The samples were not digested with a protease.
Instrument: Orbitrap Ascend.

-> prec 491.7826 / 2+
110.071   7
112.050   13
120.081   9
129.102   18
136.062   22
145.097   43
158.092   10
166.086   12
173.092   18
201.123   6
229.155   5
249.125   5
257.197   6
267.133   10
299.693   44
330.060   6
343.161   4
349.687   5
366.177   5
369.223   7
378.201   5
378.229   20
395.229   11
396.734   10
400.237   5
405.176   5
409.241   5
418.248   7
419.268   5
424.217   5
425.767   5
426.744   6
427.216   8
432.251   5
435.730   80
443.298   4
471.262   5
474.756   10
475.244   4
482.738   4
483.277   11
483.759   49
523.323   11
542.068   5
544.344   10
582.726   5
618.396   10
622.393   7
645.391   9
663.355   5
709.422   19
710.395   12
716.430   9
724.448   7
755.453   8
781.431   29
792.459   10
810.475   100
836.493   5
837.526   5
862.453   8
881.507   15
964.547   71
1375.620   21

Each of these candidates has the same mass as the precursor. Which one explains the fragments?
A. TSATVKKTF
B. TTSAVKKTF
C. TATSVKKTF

C, that is, TATSVKKTF.

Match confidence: very strong
Identified fragments: 166.086 [y1], 267.133 [y2], 395.229 [y3], 523.323 [y4], 622.393 [y5], 709.422 [y6], 810.475 [y7], 881.507 [y8], 173.092 [b2], 716.430 [b7], 409.241 [b8^2], 249.125 [y2-H2O], 378.201 [y3-NH3], 792.459 [y7-H2O], 396.734 [y7-H2O^2], 432.251 [y8-H2O^2], 343.161 [b4-H2O], 400.237 [b8-H2O^2], 145.097 [a2], 443.298 [SVKK internal], 120.081 [imm. F]